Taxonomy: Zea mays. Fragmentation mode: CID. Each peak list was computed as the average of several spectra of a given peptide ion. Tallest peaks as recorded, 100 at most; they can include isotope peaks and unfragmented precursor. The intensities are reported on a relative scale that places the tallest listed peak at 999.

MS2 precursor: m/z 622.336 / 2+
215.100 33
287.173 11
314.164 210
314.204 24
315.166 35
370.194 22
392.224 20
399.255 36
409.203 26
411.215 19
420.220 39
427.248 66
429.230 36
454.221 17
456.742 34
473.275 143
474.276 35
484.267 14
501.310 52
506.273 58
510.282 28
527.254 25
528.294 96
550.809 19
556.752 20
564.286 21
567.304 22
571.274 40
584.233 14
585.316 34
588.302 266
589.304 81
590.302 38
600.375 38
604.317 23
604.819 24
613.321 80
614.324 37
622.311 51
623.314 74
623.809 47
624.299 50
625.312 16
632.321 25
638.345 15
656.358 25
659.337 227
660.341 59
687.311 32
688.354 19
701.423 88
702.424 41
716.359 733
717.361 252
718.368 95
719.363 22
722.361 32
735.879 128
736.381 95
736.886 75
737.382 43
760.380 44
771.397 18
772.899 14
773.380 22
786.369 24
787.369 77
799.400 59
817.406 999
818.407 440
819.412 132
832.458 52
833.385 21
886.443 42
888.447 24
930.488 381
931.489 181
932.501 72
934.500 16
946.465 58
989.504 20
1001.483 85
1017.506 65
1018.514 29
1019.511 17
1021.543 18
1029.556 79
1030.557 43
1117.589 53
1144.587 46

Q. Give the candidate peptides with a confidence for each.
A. VDVLTGAN[Deamidated]GQIR
Est. probability: 99%

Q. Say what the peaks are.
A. 215.100 is b2; 314.164 is b3; 314.204 is int(VLT); 315.166 is b3 M+1; 399.255 is a4; 409.203 is y8++; 427.248 is b4; 429.230 is int(DVLT); 456.742 is y9-H2O++; 473.275 is y4; 474.276 is y4 M+1; 506.273 is y10-H2O++; 510.282 is b5-H2O; 528.294 is b5; 564.286 is y11-NH3++; 567.304 is b6-H2O; 571.274 is y5-NH3; 585.316 is b6; 588.302 is y5; 589.304 is y5 M+1; 590.302 is y5 M+2; 613.321 is precursor-H2O++; 638.345 is b7-H2O; 656.358 is b7; 659.337 is y6; 660.341 is y6 M+1; 716.359 is y7; 717.361 is y7 M+1; 718.368 is y7 M+2; 719.363 is y7 M+3; 799.400 is y8-H2O; 817.406 is y8; 818.407 is y8 M+1; 819.412 is y8 M+2; 930.488 is y9; 931.489 is y9 M+1; 932.501 is y9 M+2; 1029.556 is y10; 1030.557 is y10 M+1; 1144.587 is y11

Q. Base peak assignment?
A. Ion: y8. m/z: 817.406. Corresponds to the last 8 residues (TGANGQIR), charge 1+.